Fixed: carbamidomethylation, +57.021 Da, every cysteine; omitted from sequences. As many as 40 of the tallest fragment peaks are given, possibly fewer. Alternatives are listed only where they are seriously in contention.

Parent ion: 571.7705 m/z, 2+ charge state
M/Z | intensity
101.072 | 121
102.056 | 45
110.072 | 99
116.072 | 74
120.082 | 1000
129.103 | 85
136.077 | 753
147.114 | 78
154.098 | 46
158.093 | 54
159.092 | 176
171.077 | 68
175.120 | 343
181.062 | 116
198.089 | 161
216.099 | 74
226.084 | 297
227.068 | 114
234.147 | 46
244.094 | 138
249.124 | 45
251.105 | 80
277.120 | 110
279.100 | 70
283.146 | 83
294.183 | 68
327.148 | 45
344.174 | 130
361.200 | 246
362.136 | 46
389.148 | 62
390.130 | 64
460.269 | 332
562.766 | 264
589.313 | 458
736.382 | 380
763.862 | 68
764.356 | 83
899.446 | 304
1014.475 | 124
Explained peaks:
  175.120 y1
  361.200 y2
  460.269 y3
  589.313 y4
  736.382 y5
  899.446 y6
  1014.475 y7
  244.094 b2
  158.093 y1-NH3
  344.174 y2-NH3
  226.084 b2-H2O
  227.068 b2-NH3
  389.148 b3-H2O
  390.130 b3-NH3
  101.072 a1
  216.099 a2
  562.766 precursor-H2O^2
  249.124 int FE-CO
  251.105 int DY-CO
  277.120 int FE
  279.100 int DY
  102.056 immonium E
  120.082 immonium F
  136.077 immonium Y
  159.092 immonium W
Match: QDYFEVWR (prob. 99%)
Modified residues: none
Formula: C54H71N13O15
Error: +6.3 ppm
Matched intensity: 83%
Bond coverage: 7 of 7
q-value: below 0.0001
Order not fixed by the main ion series: none

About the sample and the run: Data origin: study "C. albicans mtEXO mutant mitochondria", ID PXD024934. Sample source (organism): Candida albicans. The sample: material: isolated mitochondria; extract: FASP trypsin digest. Digestion enzyme: trypsin. Fragmentation was carried out by HCD, with LTQ Orbitrap Elite as the instrument.